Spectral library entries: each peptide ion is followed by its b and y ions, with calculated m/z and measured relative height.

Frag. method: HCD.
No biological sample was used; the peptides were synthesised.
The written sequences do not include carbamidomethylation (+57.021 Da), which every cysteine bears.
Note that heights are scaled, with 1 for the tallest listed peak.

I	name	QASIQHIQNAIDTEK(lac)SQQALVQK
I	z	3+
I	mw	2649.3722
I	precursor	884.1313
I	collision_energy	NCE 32
     mass Intensity assignment
-----------------------------
  138.089     0.043      y2++
  147.113     1.000        y1
  200.103     0.327        b2
  244.166     0.007      y4++
  275.171     0.430        y2
  287.135     0.089        b3
  374.240     0.536        y3
  400.219     0.014        b4
  453.743     0.011      b8++
  487.324     0.207        y4
  510.765     0.232      b9++
  528.278     0.130        b5
  546.283     0.482     b10++
  551.317     0.016      y9++
  558.361     0.244        y5
  660.339     0.066     b12++
  665.337     0.043        b6
  666.362     0.051     y11++
  686.420     0.118        y6
  775.384     0.144     b14++
  778.421     0.062        b7
  814.478     0.021        y7
  901.510     0.531        y8
  906.479     0.163        b8
  982.987     0.077     b17++
 1020.522     0.011        b9
 1082.535     0.032     b19++
 1091.559     0.065       b10
 1101.626     0.220        y9
 1188.611     0.113     b21++
 1204.643     0.096       b11
 1226.146     0.064     y21++
 1230.669     0.070       y10
 1252.641     0.020     b22++
 1331.717     0.037       y11
 1420.718     0.113       b13
 1446.743     0.112       y12
 1549.760     0.085       b14
 1559.828     0.009       y13
 1630.865     0.011       y14

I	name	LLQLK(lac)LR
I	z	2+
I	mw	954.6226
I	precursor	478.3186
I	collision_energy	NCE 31
     mass Intensity assignment
-----------------------------
  175.119     0.324        y1
  227.175     0.263        b2
  288.203     0.145        y2
  355.234     0.103        b3
  365.235     0.072      y5++
  421.777     0.034      y6++
  468.318     0.022        b4
  488.319     0.234        y3
  601.403     0.510        y4
  668.434     0.010        b5
  729.462     1.000        y5
  842.546     0.154        y6

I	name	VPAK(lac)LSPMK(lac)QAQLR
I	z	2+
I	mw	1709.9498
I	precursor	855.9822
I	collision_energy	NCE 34
     mass Intensity assignment
-----------------------------
  175.119     0.190        y1
  197.128     0.177        b2
  268.166     0.087        b3
  288.203     0.034        y2
  468.282     0.286        b4
  487.299     0.044        y4
  522.287     0.040      y8++
  581.366     0.097        b5
  615.357     0.062        y5
  668.398     0.030        b6
  806.448     0.034     y13++
  815.473     0.063        y6
  946.514     0.048        y7
 1043.567     0.902        y8
 1130.599     1.000        y9
 1243.683     0.636       y10
 1443.799     0.154       y11
 1514.836     0.211       y12
 1611.889     0.029       y13

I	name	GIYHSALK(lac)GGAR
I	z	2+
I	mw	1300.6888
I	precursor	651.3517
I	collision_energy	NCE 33
     mass Intensity assignment
-----------------------------
  171.113     0.048        b2
  175.119     0.098        y1
  334.176     0.013        b3
  360.199     0.098        y4
  471.235     0.100        b4
  484.767     0.420      y9++
  558.267     0.075        b5
  560.315     0.114        y5
  566.299     0.192     y10++
  629.304     0.037        b6
  673.399     0.136        y6
  742.388     0.037        b7
  744.436     0.336        y7
  831.468     1.000        y8
  968.527     0.360        y9
 1131.591     0.106       y10

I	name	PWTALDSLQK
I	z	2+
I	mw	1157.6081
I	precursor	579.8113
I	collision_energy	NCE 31
     mass Intensity assignment
-----------------------------
  147.113     0.386        y1
  275.171     0.268        y2
  284.139     0.931        b2
  352.203     0.022      y6++
  385.187     0.192        b3
  388.255     0.084        y3
  456.224     0.120        b4
  475.287     0.380        y4
  531.285     0.018      y9++
  569.308     0.050        b5
  684.335     0.065        b6
  703.398     0.274        y6
  771.367     0.076        b7
  774.436     0.528        y7
  875.483     1.000        y8
  884.451     0.009        b8
 1012.510     0.011        b9
 1061.563     0.384        y9